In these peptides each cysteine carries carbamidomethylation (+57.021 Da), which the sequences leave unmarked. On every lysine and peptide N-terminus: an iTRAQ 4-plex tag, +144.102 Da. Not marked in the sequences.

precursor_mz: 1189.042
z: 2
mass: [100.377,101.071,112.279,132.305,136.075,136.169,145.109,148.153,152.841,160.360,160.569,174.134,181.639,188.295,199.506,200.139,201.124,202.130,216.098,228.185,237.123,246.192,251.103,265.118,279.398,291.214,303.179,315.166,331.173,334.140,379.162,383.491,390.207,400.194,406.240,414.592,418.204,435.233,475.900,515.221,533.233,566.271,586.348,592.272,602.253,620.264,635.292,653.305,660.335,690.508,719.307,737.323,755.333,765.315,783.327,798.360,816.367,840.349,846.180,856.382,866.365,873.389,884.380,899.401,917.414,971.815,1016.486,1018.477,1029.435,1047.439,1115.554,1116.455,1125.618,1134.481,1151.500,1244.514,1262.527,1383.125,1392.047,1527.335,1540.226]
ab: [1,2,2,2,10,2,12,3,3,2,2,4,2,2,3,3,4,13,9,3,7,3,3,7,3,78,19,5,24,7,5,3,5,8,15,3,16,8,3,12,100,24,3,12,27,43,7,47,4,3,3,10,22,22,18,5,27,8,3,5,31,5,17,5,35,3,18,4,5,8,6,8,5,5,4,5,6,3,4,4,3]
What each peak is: 101.071 [Imm-Q]; 136.075 [Imm-Y]; 145.109 [tag ion]; 174.134 [a1]; 201.124 [internal-VT]; 202.130 [b1]; 216.098 [internal-SQ]; 237.123 [internal-YT-CO]; 251.103 [internal-SY]; 265.118 [internal-YT]; 291.214 [y1]; 303.179 [a2]; 315.166 [internal-SQV]; 331.173 [b2]; 379.162 [internal-YSQ]; 390.207 [a3]; 400.194 [b3-H2O]; 406.240 [y2]; 418.204 [b3]; 515.221 [b4-H2O]; 533.233 [b4]; 566.271 [y3]; 592.272 [a5]; 602.253 [b5-H2O]; 620.264 [b5]; 635.292 [y4-H2O]; 653.305 [y4]; 755.333 [a6]; 765.315 [b6-H2O]; 783.327 [b6]; 798.360 [y5-H2O]; 816.367 [y5]; 856.382 [a7]; 866.365 [b7-H2O]; 884.380 [b7]; 899.401 [y6-H2O]; 917.414 [y6]; 1016.486 [y7]; 1029.435 [b8-H2O]; 1047.439 [b8]; 1115.554 [y8]; 1116.455 [b9-H2O]; 1134.481 [b9]; 1244.514 [b10-H2O]; 1262.527 [b10]
Suggested sequence: GESDSYTYSQVVTYSCDK 99%
Modified residues: only the fixed ones; Calculated monoisotopic mass: 2376.0671 Da; Matched intensity: 86%; Backbone bonds with an ion: 17 of 17; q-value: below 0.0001; Protein match: Complement decay-accelerating factor, GPI-anchored (Cd55, Q61475); Position in protein: 238-255; Organism: Mus musculus; Precursor neutral mass: 2376.069 Da

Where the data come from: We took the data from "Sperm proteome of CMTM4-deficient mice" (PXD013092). Taxonomy: Mus musculus. The digesting enzyme was trypsin. Instrument of acquisition: Q Exactive.